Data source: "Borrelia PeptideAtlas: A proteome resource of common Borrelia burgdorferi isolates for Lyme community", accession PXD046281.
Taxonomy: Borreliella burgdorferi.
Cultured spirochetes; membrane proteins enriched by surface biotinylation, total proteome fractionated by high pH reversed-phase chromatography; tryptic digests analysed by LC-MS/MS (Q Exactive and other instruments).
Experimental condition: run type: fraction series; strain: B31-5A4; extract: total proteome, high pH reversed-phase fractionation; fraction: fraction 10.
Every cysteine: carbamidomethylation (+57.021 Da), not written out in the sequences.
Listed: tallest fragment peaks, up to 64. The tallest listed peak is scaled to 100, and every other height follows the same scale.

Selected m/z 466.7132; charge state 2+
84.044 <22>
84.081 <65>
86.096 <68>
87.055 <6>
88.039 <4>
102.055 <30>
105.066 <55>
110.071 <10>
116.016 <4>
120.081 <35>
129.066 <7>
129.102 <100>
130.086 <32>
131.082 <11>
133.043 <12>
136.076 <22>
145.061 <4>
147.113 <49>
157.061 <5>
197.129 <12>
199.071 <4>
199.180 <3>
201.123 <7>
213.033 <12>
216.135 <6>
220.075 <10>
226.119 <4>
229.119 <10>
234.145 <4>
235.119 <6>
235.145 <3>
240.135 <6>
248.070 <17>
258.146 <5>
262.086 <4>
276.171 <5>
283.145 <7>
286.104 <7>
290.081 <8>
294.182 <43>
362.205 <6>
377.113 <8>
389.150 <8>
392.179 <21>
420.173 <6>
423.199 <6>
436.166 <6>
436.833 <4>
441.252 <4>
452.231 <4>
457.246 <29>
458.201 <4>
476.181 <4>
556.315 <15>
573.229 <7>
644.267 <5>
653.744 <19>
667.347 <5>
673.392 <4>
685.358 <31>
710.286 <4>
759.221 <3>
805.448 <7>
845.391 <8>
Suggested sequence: SCEVYFK
Confidence in the match: secure
Lower-ranked matches: none
Monoisotopic mass: 931.4110 Da
Precursor mass error: +1.0 ppm
Matched intensity: 62%
Bonds covered: 6 of 6
Neutral mass: 931.412 Da
Order not fixed by the main ion series: none
Identified fragments: 147.113 is y1, 294.182 is y2, 457.246 is y3, 556.315 is y4, 685.358 is y5, 845.391 is y6, 423.199 is y6^2, 248.070 is b2, 377.113 is b3, 476.181 is b4, 129.102 is y1-H2O, 130.086 is y1-NH3, 276.171 is y2-H2O, 667.347 is y5-H2O, 220.075 is a2, 458.201 is parent-NH3^2, 389.150 is internal-CEV, 392.179 is internal-EVY, 84.044 is immonium E-H2O, 84.081 is immonium K-NH3, 102.055 is immonium E, 120.081 is immonium F, 133.043 is immonium C(cam), 136.076 is immonium Y